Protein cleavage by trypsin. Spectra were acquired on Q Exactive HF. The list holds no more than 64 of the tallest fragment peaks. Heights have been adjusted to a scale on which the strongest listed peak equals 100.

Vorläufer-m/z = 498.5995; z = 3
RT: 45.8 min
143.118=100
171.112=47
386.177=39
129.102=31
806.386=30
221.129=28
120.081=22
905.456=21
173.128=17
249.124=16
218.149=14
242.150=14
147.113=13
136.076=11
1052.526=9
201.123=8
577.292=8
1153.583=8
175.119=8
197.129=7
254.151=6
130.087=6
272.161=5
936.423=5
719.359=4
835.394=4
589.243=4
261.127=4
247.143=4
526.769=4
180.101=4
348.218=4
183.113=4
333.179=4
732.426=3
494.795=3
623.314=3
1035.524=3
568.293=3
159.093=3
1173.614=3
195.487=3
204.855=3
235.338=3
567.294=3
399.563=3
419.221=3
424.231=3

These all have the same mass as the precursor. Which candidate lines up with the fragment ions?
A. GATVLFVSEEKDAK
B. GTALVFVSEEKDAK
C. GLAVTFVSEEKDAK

Result: C, GLAVTFVSEEKDAK.

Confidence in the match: high
Fragment ions: 120.081 Imm-F; 129.102 y1-H2O+; 130.087 y1-NH3+; 143.118 a2+; 147.113 y1+; 171.112 b2+; 201.123 y2-NH3+; 218.149 y2+; 221.129 TF-CO internal; 242.150 b3+; 247.143 FV internal; 249.124 TF internal; 254.151 AVT-H2O internal; 272.161 AVT internal; 333.179 y3+; 526.769 y9++; 568.293 y10-H2O++; 577.292 y10++; 719.359 y6+; 806.386 y7+; 905.456 y8+; 1052.526 y9+; 1153.583 y10+